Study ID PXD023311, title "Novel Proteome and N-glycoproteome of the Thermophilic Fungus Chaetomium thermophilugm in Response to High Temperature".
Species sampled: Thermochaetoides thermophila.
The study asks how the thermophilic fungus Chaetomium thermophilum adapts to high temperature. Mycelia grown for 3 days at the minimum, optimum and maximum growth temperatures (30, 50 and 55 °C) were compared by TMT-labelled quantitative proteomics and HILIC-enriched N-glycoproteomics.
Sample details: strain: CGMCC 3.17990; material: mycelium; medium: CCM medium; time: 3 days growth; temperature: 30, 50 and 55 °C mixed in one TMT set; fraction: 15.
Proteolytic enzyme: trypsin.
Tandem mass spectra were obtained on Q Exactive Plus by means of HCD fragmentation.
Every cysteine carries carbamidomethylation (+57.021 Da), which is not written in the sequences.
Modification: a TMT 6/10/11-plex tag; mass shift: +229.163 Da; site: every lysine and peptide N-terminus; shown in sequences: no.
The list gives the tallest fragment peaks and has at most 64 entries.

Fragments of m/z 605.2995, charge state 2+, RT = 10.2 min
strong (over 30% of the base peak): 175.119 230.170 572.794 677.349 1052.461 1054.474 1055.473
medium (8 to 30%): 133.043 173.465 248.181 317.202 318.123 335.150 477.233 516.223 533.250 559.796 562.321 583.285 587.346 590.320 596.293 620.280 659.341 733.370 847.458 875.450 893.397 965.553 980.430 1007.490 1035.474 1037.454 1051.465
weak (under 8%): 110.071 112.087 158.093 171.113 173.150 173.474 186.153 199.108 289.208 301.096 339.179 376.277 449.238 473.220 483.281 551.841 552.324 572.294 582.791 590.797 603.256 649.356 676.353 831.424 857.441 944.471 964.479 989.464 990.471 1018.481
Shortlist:
1. SCLSPTCR 0.99
Calculated mass: 1208.5845 Da; Precursor error: -0.0 ppm; Share of listed intensity explained: 47%; Bonds covered: 6 of 7; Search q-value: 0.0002; Protein: 2-(3-amino-3-carboxypropyl)histidine synthase subunit 2 (CTHT_0017750, G0S2M3); Protein positions: 135-142; Organism: Chaetomium thermophilum; Order not fixed by the main ion series: P5-T6
Fragment assignments: 175.119 is y1; 335.150 is y2; 533.250 is y4; 620.280 is y5; 733.370 is y6; 893.397 is y7; 317.202 is b1; 477.233 is b2; 590.320 is b3; 677.349 is b4; 875.450 is b6; 1035.474 is b7; 158.093 is y1-NH3; 318.123 is y2-NH3; 516.223 is y4-NH3; 603.256 is y5-NH3; 659.341 is b4-H2O; 857.441 is b6-H2O; 289.208 is a1; 449.238 is a2; 562.321 is a3; 649.356 is a4; 847.458 is a6; 1007.490 is a7; 596.293 is precursor-H2O(2+); 112.087 is immonium R-NH3; 133.043 is immonium C(cam); 230.170 is intact tag